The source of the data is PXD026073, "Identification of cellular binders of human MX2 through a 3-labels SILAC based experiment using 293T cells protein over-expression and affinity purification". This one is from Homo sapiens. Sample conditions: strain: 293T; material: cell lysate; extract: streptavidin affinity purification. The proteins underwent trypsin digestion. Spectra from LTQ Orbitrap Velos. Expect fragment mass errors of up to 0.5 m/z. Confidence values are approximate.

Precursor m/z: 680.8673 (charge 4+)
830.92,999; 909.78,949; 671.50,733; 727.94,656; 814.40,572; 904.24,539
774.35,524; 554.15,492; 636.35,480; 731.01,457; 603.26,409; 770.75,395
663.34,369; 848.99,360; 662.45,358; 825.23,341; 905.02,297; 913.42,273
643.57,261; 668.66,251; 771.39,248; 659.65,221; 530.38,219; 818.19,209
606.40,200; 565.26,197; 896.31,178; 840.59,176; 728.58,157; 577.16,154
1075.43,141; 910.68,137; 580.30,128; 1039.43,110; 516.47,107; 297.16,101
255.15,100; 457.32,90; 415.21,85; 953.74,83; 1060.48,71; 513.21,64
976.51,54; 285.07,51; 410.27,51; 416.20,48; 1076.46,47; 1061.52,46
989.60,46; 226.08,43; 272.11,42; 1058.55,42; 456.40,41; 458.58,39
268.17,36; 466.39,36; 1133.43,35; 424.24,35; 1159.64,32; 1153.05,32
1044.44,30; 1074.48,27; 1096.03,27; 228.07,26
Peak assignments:
530.38	y4
643.57	y5 +L
814.40	y7 +GN
913.42	y8 +V
457.32	y8^2+
1060.48	y9 +F
774.35	b14^2+
830.92	b15^2+ +L
904.24	b16^2+ +F
636.35	b17^3+ +V
1039.43	b19^2+ +GN
1096.03	b20^2+ +L
1153.05	b21^2+ +N
818.19	b22^3+ +F
513.21	y4-NH3
1061.52	y9 13C
Peptide: K(+8)QK(+8)VEGTEPTTAFNLFVGNLNFNK(+8) [fairly confident, 90%]
Modifications: a heavy SILAC label on K1, a heavy SILAC label on K3 and a heavy SILAC label on K24; Chemical formula: C104[13C]18H190N26[15N]6O37; Calculated monoisotopic mass: 2719.4396 Da; Error: +0.2 ppm; Cleavages seen: 8 of 23; Protein match: Nucleolin (NCL, P19338); Protein positions: 295-318; Measured neutral mass: 2719.440 Da; Order not fixed by the main ion series: K1-N14, G18-N19, N23-K24